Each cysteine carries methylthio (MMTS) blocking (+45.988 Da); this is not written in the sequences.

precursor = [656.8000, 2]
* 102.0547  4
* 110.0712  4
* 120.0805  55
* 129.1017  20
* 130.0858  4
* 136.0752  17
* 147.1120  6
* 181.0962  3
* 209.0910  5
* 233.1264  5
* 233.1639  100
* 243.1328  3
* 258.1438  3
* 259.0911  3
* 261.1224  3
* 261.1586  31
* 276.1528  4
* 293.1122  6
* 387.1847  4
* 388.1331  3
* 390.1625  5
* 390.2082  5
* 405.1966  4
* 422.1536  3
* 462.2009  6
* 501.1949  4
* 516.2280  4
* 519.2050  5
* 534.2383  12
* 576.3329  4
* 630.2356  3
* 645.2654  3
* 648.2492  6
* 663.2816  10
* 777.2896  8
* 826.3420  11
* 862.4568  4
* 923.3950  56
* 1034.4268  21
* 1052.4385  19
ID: FIEPYEEEEK
Estimated confidence: near certain
Formula: C60H85N11O22
Monoisotopic mass: 1311.5871 Da
Precursor mass error: -1.2 ppm
Share of listed intensity explained: 93%
Bonds covered: 8 of 9
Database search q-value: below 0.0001
From protein: Serine palmitoyltransferase 1 (LCB1, P25045)
Order not shown by the fragments: F1-I2
Fragment assignments: imm. E at 102.0547 | imm. F at 120.0805 | y1-H2O at 129.1017 | y1-NH3 at 130.0858 | imm. Y at 136.0752 | y1 at 147.1120 | internal-PY-CO at 233.1264 | a2 at 233.1639 | internal-IE at 243.1328 | y2-H2O at 258.1438 | internal-EE at 259.0911 | internal-PY at 261.1224 | b2 at 261.1586 | y2 at 276.1528 | internal-YE at 293.1122 | y3-H2O at 387.1847 | internal-EEE at 388.1331 | internal-EPY at 390.1625 | y3 at 405.1966 | internal-YEE at 422.1536 | y7(2+) at 462.2009 | y4-H2O at 516.2280 | internal-EPYE at 519.2050 | y4 at 534.2383 | y5-H2O at 645.2654 | internal-PYEEE at 648.2492 | y5 at 663.2816 | internal-PYEEEE at 777.2896 | y6 at 826.3420 | y7 at 923.3950 | y8-H2O at 1034.4268 | y8 at 1052.4385

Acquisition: Organism of origin: Saccharomyces cerevisiae. The sample: material: whole cell lysate, affinity pulldown eluate; medium: YPD; time: mid-exponential phase. Proteins were subjected to digestion with trypsin. Instrument = Q Exactive.